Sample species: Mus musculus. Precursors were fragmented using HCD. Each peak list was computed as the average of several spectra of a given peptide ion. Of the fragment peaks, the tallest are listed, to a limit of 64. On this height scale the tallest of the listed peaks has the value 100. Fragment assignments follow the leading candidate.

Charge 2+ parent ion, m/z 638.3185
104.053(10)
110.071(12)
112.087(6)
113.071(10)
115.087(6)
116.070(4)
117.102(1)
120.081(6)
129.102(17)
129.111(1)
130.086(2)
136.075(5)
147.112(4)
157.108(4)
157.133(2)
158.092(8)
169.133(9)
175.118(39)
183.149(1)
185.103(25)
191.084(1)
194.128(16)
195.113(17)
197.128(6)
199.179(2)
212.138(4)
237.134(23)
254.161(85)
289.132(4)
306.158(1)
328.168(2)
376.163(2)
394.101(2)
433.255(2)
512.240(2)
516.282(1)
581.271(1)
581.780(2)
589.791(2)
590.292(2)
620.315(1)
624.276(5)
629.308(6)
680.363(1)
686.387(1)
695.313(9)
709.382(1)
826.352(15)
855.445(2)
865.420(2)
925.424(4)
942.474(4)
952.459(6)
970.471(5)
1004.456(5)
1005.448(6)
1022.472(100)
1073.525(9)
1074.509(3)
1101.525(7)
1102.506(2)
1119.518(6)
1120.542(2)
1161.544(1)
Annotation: y1 +R (175.118), y2 +M (306.158), y6 (624.276), y7 +A (695.313), y8 +M (826.352), y9 +V (925.424), y10 +P (1022.472), y11^2+ +R (589.791), b2 +PR (254.161), b7 (709.382), b10 +SSS (970.471), b11 +M (1101.525), y1-H2O (157.108), y1-NH3 (158.092), y2-NH3 (289.132), y3-NH3 (376.163), y10-H2O (1004.456), y10-NH3 (1005.448), y11-NH3 (1161.544), b2-NH3 (237.134), b4-NH3 (433.255), b10-H2O (952.459), a10 (942.474), a11 (1073.525), p-H2O^2+ (629.308), int(PV-CO) (169.133), int(PV) (197.128), int(PVM) (328.168), immonium M (104.053), immonium R-NH3 (112.087), immonium R (129.111), y11^2+ 13C (590.292)
Peptide matches:
- PRPVMAGSSSMR (confidence 99%)
Monoisotopic mass: 1274.6224 Da
Bond coverage: 9 of 11
Protein match: von Willebrand factor A domain-containing protein 5A (Vwa5a, Q99KC8)
Protein positions: 609-620
Organism: Mus musculus
Order taken from the database: none